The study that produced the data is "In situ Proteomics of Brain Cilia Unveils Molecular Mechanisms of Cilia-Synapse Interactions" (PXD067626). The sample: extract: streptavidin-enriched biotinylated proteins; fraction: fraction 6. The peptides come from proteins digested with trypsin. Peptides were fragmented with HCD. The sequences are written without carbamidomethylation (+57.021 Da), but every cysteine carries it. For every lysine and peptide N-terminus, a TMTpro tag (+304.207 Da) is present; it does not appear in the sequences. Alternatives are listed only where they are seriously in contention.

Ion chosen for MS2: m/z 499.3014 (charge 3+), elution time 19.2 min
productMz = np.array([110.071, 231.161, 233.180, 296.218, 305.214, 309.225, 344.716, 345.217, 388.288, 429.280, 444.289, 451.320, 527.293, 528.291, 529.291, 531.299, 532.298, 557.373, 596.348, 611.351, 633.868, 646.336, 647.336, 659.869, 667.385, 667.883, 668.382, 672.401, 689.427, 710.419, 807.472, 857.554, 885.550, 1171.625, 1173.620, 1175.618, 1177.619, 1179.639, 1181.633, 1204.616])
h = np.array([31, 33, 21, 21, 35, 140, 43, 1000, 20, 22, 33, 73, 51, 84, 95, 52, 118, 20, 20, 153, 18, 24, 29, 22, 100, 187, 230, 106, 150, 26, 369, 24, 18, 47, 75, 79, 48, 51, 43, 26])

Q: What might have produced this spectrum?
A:
  RIDPVCK [0.99]

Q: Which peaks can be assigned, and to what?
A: 231.161 [b1²⁺], 305.214 [whole tag], 345.217 [b3²⁺], 451.320 [y1], 557.373 [b2-NH3], 611.351 [y2], 672.401 [b3-NH3], 689.427 [b3], 710.419 [y3], 807.472 [y4], 857.554 [a5], 885.550 [b5]